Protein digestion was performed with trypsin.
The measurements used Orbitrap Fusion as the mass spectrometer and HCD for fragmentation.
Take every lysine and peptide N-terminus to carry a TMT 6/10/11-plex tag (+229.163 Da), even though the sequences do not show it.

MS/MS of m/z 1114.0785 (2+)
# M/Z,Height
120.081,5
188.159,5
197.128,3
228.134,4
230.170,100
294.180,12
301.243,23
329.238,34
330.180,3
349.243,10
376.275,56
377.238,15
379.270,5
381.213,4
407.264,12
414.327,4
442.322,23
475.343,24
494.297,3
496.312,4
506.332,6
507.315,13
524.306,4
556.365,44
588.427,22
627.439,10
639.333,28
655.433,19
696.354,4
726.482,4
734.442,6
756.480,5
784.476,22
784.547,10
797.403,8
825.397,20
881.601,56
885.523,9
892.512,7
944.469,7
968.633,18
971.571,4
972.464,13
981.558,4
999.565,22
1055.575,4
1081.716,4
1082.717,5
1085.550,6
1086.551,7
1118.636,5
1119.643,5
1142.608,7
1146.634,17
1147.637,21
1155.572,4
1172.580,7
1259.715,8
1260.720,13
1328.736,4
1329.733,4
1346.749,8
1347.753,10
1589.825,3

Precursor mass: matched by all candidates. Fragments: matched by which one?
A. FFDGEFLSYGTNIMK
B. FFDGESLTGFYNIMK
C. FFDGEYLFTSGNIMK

FFDGEFLSYGTNIMK, option A. Matched b and y ions by option: 14 for A, 8 for B and 8 for C.

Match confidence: 0.99
What each peak is: cleaved tag at 230.170; y(1) at 376.275; b(3) at 639.333; b(5) at 825.397; b(1) at 377.238; b(6) at 972.464; y(2) at 507.315; a(1) at 349.243; a(5) at 797.403; y(6) at 892.512; a(6) at 944.469; y(8) at 1142.608; b(7) isotope at 1086.551; b(8) at 1172.580; y(4) at 734.442; b(7) at 1085.550; Imm-F at 120.081; b(4) at 696.354; y(7) at 1055.575; b(2) at 524.306; a(2) at 496.312
Probably co-isolated: VLNVETNFISPPVIVK (2+), giving b(2) at 442.322; y(2) at 475.343; b(3) at 556.365; y(3) at 588.427; b(4) at 655.433; b(5) at 784.476; y(5) at 784.547; y(6) at 881.601; b(6) at 885.523; y(7) at 968.633; b(7) at 999.565; y(8) at 1081.716; b(8) at 1146.634; b(9) at 1259.715; b(10) at 1346.749